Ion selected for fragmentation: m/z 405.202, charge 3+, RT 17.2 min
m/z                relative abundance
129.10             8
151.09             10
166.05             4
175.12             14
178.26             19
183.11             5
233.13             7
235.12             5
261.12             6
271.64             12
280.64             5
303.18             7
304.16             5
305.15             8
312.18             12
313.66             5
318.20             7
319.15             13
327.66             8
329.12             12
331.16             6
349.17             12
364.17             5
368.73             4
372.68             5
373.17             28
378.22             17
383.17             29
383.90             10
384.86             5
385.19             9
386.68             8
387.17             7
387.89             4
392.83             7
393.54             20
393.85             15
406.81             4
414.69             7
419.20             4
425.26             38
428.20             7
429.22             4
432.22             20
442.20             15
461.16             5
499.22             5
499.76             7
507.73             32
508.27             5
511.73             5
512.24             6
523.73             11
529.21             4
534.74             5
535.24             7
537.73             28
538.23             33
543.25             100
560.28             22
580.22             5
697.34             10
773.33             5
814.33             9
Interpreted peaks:
- y1, 175.12
- y2, 304.16
- y3, 432.22
- y4, 560.28
- y4++, 280.64
- y5, 697.34
- y5++, 349.17
- y6++, 414.69
- y7++, 507.73
- y8++, 543.25
- b5++, 327.66
- y4-H2O++, 271.64
- y7-NH3++, 499.22
- y8-NH3++, 534.74
- b2-NH3, 183.11
- b5-NH3++, 319.15
- b6-NH3++, 383.17
- b8-NH3++, 511.73
Interpretation: KAWMHQQER
Confidence in the match: very high, 99%
Modifications: none; Chemical formula: C52H80N18O14S; Intensity explained: 40%; Bonds covered: 8 of 8; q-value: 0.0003; Protein match: Nuclear exosome regulator NRDE2 (NRDE2, Q9H7Z3); Residues: 539-547; Protein's organism: Homo sapiens; Neutral mass: 1212.584 Da; Order not fixed by the main ion series: none

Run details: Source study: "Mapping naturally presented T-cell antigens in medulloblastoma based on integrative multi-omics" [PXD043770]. Organism of origin: Homo sapiens. No digest: the peptides were measured without adding a protease. Spectra from Orbitrap Fusion Lumos, fragmentation method CID.